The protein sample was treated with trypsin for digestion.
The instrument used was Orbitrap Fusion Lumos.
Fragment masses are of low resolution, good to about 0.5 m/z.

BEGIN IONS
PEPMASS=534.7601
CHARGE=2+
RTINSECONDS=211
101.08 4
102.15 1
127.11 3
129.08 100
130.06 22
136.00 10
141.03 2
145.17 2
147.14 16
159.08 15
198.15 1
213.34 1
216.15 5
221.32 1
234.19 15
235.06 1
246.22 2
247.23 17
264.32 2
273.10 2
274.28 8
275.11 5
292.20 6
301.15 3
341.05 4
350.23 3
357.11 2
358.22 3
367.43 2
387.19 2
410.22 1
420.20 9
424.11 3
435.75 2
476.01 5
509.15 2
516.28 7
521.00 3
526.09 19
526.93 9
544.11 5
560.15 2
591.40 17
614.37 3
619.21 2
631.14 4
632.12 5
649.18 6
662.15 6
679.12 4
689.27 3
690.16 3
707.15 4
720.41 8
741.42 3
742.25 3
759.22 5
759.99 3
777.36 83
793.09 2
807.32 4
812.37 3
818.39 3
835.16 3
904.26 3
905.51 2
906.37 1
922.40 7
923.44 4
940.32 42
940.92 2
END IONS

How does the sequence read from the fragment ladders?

The precursor has m/z 534.7601 and charge 2+, which gives a neutral mass of 1067.506 Da.

We read the y series from the C-terminus, starting from water plus a proton (19.018):
y1 147.14: +128.12 = K/Q
y2 234.19: +87.05 = S
y3 420.20: +186.01 = W
y5 591.40: +171.20 = tentatively G + N, order unknown
y6 720.41: +129.01 = E
y7 777.36: +56.95 = G
y8 940.32: +162.96 = Y
From the last y ion up to MH+: 128.19 = K/Q

From these steps alone: (K/Q)YGE<gap 171.20>WS(K/Q).

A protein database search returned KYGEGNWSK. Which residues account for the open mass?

Gap 171.20 -> GN (171.064)
Calculated mass 1067.504 Da; observed 1067.506 Da.

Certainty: confident
Marked peaks: 147.14 y1, 234.19 y2, 420.20 y3, 591.40 y5, 720.41 y6, 777.36 y7, 940.32 y8, 292.20 b2, 129.08 y1-H2O, 216.15 y2-H2O, 516.28 y4-H2O, 274.28 b2-H2O, 818.39 b7-NH3, 101.08 a1, 264.32 a2, 526.09 p-H2O^2+, 136.00 Y immonium, 159.08 W immonium